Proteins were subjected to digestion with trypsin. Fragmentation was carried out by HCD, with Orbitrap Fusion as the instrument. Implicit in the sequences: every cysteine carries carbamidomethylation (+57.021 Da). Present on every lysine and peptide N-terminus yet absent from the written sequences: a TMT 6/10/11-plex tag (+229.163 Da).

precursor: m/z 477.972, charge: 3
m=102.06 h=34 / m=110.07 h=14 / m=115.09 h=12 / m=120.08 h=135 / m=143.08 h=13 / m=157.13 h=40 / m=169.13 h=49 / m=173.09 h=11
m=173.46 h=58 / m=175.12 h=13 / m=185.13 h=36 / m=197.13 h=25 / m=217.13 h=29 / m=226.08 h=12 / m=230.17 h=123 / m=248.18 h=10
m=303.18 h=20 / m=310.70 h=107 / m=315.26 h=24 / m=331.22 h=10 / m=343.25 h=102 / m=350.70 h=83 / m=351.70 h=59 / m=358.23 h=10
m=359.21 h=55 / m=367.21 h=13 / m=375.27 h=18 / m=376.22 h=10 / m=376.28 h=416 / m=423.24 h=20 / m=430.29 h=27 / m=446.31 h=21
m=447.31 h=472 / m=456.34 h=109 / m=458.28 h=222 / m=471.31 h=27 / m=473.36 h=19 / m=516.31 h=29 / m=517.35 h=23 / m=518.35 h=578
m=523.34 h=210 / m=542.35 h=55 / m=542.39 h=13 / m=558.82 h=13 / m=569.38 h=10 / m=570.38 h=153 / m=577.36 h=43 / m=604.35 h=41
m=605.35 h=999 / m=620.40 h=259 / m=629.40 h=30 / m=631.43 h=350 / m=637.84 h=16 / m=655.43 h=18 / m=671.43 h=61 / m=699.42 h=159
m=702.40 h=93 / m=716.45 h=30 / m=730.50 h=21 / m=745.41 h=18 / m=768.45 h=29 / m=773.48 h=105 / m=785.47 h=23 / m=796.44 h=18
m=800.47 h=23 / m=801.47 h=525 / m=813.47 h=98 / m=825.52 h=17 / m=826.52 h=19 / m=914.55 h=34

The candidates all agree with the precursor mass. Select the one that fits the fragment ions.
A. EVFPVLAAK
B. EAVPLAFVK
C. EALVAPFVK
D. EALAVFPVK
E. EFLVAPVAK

Result: A, EVFPVLAAK. Totals of matched b and y ions: 11 for A, 2 for B, 2 for C, 2 for D and 3 for E.

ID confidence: 99%
Labelled peaks:
  102.06 immonium E
  115.09 internal AA-CO
  120.08 immonium F
  143.08 internal AA
  157.13 internal LA-CO
  169.13 internal PV-CO
  185.13 internal LA
  197.13 internal PV
  230.17 cleaved tag
  331.22 a(1)
  359.21 b(1)
  376.28 y(1)
  430.29 a(2)
  447.31 y(2)
  458.28 b(2)
  518.35 y(3)
  577.36 a(3)
  605.35 b(3)
  631.43 y(4)
  702.40 b(4)
  716.45 precursor^2
  730.50 y(5)
  773.48 a(5)
  801.47 b(5)
  914.55 b(6)
Likely also present: LLNENPFK/3 at m/z 478.29, with b(2) 456.34, y(2) 523.34, b(3) 570.38, y(3) 620.40, b(4) 699.42, b(5) 813.47